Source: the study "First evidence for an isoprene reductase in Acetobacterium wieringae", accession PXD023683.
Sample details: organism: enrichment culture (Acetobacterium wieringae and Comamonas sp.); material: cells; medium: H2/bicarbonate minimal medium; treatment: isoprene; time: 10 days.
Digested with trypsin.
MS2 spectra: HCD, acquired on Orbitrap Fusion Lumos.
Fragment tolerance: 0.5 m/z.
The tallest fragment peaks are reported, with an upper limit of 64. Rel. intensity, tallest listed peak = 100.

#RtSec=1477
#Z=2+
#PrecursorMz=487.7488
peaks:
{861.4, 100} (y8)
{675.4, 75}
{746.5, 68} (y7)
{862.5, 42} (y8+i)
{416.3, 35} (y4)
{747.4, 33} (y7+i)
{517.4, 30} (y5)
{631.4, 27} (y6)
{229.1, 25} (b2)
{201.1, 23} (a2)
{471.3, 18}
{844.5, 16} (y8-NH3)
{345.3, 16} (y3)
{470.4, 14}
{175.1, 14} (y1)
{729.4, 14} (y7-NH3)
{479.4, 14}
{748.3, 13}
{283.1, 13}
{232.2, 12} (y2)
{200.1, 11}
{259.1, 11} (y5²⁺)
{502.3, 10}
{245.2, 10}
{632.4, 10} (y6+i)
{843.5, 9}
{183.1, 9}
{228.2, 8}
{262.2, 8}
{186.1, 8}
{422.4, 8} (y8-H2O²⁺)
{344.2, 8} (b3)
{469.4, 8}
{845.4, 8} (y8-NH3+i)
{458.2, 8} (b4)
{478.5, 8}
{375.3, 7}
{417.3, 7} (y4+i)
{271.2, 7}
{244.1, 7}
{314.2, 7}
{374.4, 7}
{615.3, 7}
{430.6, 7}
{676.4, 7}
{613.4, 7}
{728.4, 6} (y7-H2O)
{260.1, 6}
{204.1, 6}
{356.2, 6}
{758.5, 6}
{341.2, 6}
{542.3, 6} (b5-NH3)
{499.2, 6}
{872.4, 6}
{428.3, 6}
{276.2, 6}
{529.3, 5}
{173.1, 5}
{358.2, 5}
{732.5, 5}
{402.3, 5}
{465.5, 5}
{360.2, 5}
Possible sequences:
* IDDNTAIGR: 0.99
Modified residues: none; Elemental formula: C39H67N13O16; Monoisotopic mass: 973.4829 Da; Precursor error: +0.2 ppm; Share of listed intensity explained: 57%; Bonds covered: 8 of 8; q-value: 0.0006; Neutral mass: 973.483 Da